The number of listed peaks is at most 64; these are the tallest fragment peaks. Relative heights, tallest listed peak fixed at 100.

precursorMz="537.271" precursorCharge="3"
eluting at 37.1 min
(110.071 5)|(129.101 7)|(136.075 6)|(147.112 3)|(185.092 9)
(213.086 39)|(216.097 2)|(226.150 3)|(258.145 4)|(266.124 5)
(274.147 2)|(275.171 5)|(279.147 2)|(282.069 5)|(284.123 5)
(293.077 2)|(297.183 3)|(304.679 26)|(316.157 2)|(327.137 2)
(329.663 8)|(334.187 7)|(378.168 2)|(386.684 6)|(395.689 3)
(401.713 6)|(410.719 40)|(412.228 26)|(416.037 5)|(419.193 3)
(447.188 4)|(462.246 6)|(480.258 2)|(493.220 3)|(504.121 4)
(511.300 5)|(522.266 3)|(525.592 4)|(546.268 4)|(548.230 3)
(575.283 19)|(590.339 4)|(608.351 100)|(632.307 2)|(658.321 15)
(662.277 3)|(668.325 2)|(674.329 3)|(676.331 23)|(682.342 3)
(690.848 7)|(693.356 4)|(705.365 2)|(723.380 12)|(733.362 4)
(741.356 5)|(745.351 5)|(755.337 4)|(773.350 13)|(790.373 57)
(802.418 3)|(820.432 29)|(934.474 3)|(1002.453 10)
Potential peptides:
* KP(+15.99)ADFTNPDPVHQK, 0.70
Ion assignments: 608.351 is y5, 790.373 is b7, 410.719 is y7(2+), 213.086 is int. PD, 820.432 is y7, 412.228 is y3, 304.679 is y5(2+), 676.331 is b6, 575.283 is b5, 658.321 is b6-H2O, 773.350 is b7-NH3, 723.380 is y6, 1002.453 is b9, 185.092 is int. P(+15.99)A, 329.663 is b6-H2O(2+), 334.187 is int. PVH, 129.101 is y1-H2O, 462.246 is int. PVHQ, 401.713 is y7-H2O(2+), 386.684 is b7-H2O(2+), 275.171 is y2, 266.124 is int. HQ, 110.071 is imm H, 741.356 is y13(2+), 511.300 is y4, 447.188 is int. P(+15.99)ADF, 546.268 is int. PDPVH, 258.145 is y2-NH3, 662.277 is int. P(+15.99)ADFTN, 395.689 is b7(2+), 674.329 is int. PDPVHQ, 493.220 is b9-NH3(2+), 934.474 is y8, 802.418 is y7-H2O, 147.112 is y1, 705.365 is y6-H2O, 668.325 is b12(2+), 216.097 is int. TN

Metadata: Proteins were digested with trypsin. MS instrument: LTQ Orbitrap Elite.